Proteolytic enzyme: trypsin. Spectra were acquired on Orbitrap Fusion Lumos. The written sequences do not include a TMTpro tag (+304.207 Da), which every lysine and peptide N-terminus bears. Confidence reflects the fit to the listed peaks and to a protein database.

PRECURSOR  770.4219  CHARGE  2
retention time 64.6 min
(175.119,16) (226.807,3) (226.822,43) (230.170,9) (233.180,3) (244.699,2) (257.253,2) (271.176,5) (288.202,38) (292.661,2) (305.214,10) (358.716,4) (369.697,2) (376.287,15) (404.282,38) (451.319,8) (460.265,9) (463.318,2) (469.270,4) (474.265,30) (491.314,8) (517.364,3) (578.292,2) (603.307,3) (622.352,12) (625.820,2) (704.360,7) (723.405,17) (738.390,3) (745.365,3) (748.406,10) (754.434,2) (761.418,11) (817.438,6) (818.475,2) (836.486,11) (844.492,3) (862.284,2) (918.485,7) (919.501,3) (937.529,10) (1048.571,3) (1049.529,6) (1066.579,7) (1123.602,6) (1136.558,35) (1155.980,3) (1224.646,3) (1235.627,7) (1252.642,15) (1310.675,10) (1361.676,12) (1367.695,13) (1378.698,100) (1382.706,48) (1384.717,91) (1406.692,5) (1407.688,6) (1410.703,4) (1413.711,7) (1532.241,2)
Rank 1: VSMTLTEGEIR
Probability correct: 99%
Mods: only the fixed ones; Elemental formula: C59[13C]7H115N15[15N]2O22S; Calculated mass: 1538.8299 Da; Matched intensity: 43%; Backbone bonds with an ion: 10 of 10; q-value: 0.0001; Measured neutral mass: 1538.829 Da; Residues the ladder does not order: none
What each peak is: 175.119: y1, 271.176: y2-NH3, 288.202: y2, 305.214: tag ion, 376.287: a1, 404.282: b1, 463.318: a2, 474.265: y4, 491.314: b2, 603.307: y5, 622.352: b3, 704.360: y6, 723.405: b4, 761.418: precursor-H2O++, 817.438: y7, 818.475: b5-H2O, 836.486: b5, 918.485: y8, 937.529: b6, 1048.571: b7-H2O, 1049.529: y9, 1066.579: b7, 1123.602: b8, 1136.558: y10, 1224.646: a9, 1252.642: b9